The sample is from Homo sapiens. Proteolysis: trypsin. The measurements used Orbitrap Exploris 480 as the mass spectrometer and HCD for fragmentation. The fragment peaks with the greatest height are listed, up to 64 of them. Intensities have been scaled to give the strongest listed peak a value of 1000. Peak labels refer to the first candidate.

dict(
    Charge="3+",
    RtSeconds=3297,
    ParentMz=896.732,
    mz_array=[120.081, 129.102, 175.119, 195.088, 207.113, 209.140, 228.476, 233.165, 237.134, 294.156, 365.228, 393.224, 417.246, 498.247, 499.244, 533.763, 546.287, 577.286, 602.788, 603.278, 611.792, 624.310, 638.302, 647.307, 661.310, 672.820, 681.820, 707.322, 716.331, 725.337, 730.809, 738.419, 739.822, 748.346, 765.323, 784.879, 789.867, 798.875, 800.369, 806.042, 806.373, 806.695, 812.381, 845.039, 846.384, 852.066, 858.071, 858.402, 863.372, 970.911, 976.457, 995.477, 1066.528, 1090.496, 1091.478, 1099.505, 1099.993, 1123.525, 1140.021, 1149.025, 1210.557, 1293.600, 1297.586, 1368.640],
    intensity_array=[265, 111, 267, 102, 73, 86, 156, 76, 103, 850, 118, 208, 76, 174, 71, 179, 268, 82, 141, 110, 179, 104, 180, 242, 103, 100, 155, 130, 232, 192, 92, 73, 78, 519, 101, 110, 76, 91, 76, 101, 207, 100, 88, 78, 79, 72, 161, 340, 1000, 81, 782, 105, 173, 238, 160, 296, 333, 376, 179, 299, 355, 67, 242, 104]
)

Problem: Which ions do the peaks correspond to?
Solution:
120.08 → imm(F)
129.10 → a2
175.12 → y1
195.09 → int. GH
209.14 → int. HV-CO
237.13 → int. HV
294.16 → b3
365.23 → a4
393.22 → b4
417.25 → y3
498.25 → b9 2+
533.76 → b10 2+
546.29 → y4
577.29 → b11 2+
611.79 → b12-H3PO4 2+
647.31 → b13-H3PO4 2+
661.31 → y5
730.81 → b14-H2O 2+
739.82 → b14 2+
748.35 → y6
863.37 → y7
970.91 → b18 2+
976.46 → y8
995.48 → b9
1066.53 → b10
1099.51 → y20-H3PO4 2+
1123.53 → y9
1149.03 → y21-H3PO4 2+
1210.56 → y10
1297.59 → y11
1368.64 → y12

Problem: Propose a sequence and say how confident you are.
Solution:
1. VGHVTERTDASS(+79.97)ASSFLDSDELER: 85%
2. VGHVTERTDAS(+79.97)SASSFLDSDELER: 15%
The peaks do not settle the modification site.

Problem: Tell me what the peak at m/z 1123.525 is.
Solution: m/z 1123.525: y9, the last 9 residues (FLDSDELER), charge 1+.

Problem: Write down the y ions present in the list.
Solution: y1, y3, y4, y5, y6, y7, y8, y9, y10, y11 and y12.

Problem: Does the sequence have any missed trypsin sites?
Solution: Missed cleavages: 1; C-terminal to R7.